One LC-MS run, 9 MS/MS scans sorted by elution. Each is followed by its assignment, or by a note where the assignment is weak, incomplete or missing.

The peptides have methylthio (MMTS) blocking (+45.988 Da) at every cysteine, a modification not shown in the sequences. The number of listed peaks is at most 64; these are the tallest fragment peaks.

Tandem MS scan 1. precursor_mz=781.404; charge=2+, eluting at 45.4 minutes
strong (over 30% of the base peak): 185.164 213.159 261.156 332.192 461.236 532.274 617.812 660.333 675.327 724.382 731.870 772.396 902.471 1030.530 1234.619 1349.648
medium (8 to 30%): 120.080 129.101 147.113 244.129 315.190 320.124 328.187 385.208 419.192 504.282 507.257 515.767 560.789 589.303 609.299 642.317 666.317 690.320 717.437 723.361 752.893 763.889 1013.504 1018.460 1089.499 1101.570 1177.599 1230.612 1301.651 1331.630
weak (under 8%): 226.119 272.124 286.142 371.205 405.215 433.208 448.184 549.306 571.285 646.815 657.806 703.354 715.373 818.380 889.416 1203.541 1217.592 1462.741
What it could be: unknown

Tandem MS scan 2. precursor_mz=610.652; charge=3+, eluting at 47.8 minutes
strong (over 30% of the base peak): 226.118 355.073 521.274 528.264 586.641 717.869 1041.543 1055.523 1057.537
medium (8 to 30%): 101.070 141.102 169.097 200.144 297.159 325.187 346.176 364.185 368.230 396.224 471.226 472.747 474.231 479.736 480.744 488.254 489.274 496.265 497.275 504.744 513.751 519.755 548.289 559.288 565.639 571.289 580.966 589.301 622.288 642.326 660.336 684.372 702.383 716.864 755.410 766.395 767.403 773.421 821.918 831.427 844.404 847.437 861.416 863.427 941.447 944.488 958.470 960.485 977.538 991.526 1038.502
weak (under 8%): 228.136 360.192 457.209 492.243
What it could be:
  APQVYTIP[+15.9949]PPKEQM[+15.9949]AK (long shot)
  APQVYTIPP[+15.9949]PKEQM[+15.9949]AK (long shot)
  APQVYTIPPP[+15.9949]KEQM[+15.9949]AK (long shot)
Positional isomers that this scan does not fully resolve.
Annotation (first sequence): immonium Q (101.07), a2 (141.10), b2 (169.10), b3 (297.16), internal-PQV (325.19), internal-VYT-H2O (346.18), internal-VYT (364.19), a4 (368.23), b4 (396.22), y8^2+ (472.75), internal-PQVY (488.25), internal-QVYT (492.24), b5 (559.29), internal-PQVYT (589.30), y5 (622.29), b6-H2O (642.33), b6 (660.34), internal-PQVYTI (702.38), y12^2+ (717.87), b7-H2O (755.41), y13^2+ (767.40), b7 (773.42), y14^2+ (831.43), y7 (847.44), y8 (944.49), y9 (1057.54)

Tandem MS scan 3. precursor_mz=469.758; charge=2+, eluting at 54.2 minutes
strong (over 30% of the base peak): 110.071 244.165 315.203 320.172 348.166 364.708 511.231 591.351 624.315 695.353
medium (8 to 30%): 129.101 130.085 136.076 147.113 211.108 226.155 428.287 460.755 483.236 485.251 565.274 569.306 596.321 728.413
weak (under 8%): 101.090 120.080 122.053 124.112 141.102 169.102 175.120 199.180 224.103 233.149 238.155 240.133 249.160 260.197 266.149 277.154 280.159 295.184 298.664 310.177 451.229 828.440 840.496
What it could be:
  IN[-17.0265]HYLAPK (likely)
Annotation: immonium H (110.07), y1-H2O (129.10), y1-NH3 (130.09), immonium Y (136.08), y1 (147.11), b2 (211.11), y2-H2O (226.16), y2 (244.17), internal-YL-CO (249.16), internal-YL (277.15), y3 (315.20), a3 (320.17), b3 (348.17), y6^2+ (364.71), y4 (428.29), precursor-H2O^2+ (460.76), a4 (483.24), internal-HYLA (485.25), b4 (511.23), y5 (591.35), a5 (596.32), b5 (624.32), b6 (695.35), y6 (728.41)

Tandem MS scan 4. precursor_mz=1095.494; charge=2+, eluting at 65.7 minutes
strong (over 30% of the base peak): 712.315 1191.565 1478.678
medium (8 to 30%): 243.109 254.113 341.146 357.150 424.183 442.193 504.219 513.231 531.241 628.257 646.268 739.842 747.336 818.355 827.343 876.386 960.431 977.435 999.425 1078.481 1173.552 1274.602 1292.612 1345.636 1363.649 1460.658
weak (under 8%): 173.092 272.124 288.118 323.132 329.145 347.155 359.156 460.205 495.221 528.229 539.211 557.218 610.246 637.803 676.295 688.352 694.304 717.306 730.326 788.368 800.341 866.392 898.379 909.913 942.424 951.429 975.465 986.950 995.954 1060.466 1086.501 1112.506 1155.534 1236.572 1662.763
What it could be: no peptide assigned

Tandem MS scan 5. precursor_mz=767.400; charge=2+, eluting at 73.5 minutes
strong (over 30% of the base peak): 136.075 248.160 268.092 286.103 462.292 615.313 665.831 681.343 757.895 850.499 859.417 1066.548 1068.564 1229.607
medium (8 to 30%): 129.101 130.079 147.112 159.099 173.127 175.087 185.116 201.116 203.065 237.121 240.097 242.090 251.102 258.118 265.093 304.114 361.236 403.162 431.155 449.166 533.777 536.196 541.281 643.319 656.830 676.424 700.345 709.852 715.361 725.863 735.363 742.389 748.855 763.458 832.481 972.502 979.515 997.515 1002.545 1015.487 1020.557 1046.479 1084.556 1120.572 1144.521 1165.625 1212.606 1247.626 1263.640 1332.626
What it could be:
  IGPGSFIGSPEDVQK as its M+3 isotope (likely)
Annotation: y1-H2O (129.10), y1 (147.11), b6-H2O (541.28), y14-H2O^2+ (700.35), y6 (715.36), y8 (859.42), y9 (972.50), y12 (1263.64)

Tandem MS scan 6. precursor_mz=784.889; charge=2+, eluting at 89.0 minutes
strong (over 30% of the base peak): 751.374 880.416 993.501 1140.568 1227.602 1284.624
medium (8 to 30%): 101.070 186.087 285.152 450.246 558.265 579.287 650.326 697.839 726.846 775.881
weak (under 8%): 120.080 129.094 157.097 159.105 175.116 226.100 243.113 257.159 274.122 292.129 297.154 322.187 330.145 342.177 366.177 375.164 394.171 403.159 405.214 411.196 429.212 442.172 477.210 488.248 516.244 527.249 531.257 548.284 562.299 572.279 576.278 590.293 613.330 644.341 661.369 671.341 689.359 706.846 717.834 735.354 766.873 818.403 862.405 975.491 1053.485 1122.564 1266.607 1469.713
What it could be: unidentified

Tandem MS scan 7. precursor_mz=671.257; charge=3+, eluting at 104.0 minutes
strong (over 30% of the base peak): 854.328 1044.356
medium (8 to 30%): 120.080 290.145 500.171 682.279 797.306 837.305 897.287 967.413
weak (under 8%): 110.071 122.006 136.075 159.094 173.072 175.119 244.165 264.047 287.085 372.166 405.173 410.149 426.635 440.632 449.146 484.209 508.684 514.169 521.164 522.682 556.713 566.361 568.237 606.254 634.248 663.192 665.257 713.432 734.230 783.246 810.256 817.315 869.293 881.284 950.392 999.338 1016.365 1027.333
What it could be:
  YAHCLCNFIGDNYDDR as its M+1 isotope (near certain)
Annotation: immonium H (110.07), immonium F (120.08), immonium Y (136.08), y1 (175.12), internal-CN (264.05), y2 (290.15), b3 (372.17), y3 (405.17), b7-NH3^2+ (440.63), b7^2+ (449.15), y8^2+ (484.21), b8-NH3^2+ (514.17), b4 (521.16), b8^2+ (522.68), y4 (568.24), y10-NH3^2+ (606.25), b5 (634.25), y5 (682.28), b6 (783.25), y6 (797.31), y7-NH3 (837.31), y7 (854.33), a7 (869.29), b7 (897.29), y8-NH3 (950.39), y8 (967.41), a8 (1016.37), b8-NH3 (1027.33), b8 (1044.36)

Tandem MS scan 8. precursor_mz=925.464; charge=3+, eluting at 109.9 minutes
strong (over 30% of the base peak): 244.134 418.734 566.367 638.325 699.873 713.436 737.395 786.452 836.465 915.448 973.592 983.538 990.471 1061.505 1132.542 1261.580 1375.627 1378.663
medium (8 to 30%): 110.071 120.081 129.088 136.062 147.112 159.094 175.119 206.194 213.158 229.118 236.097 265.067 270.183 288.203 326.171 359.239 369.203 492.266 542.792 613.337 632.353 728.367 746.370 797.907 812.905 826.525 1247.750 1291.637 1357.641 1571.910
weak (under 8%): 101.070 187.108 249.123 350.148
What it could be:
  HTGATAVVVFTSNLNEAADNESWAIR as its M+1 isotope (very likely)
Annotation: immonium H (110.07), immonium F (120.08), immonium W (159.09), y1 (175.12), internal-FT (249.12), internal-AVV (270.18), y2 (288.20), y3 (359.24), b8^2+ (369.20), b9^2+ (418.73), b10^2+ (492.27), b11^2+ (542.79), y5 (632.35), b7 (638.33), b14^2+ (699.87), b8 (737.40), b16-NH3^2+ (812.91), b9 (836.47), b10 (983.54), y8 (990.47), y9 (1061.51), y10 (1132.54), y11 (1261.58), y12 (1375.63)

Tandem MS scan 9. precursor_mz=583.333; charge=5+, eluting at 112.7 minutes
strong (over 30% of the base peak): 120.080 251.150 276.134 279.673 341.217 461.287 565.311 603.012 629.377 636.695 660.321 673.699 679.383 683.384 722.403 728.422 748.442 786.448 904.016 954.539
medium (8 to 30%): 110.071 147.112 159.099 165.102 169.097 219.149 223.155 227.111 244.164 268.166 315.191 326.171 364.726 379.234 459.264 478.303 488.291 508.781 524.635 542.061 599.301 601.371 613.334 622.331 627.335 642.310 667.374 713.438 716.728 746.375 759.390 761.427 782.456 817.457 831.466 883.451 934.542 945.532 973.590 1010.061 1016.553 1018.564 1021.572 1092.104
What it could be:
  HIPLPAVFQTPIRPDIVSFVHTNIAK as its M+2 isotope (very likely)
Annotation: immonium H (110.07), immonium F (120.08), y1 (147.11), internal-PA (169.10), a2 (223.16), b2 (251.15), internal-PAV (268.17), internal-FQ (276.13), b5^2+ (279.67), b6^2+ (315.19), internal-PDI (326.17), b7^2+ (364.73), internal-PLPA (379.23), b4 (461.29), internal-PLPAV (478.30), y9^2+ (508.78), y16^3+ (603.01), b6 (629.38), y17^3+ (636.70), y18^3+ (679.38), y6 (683.38), y20^3+ (761.43), y7 (782.46), y22^3+ (817.46), y16^2+ (904.02), y17-H2O^2+ (945.53), y17^2+ (954.54), y18-NH3^2+ (1010.06), y9 (1016.55), y18^2+ (1018.56), y19^2+ (1092.10)

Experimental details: The proteins had been digested by trypsin. Data were collected on LTQ Orbitrap Elite.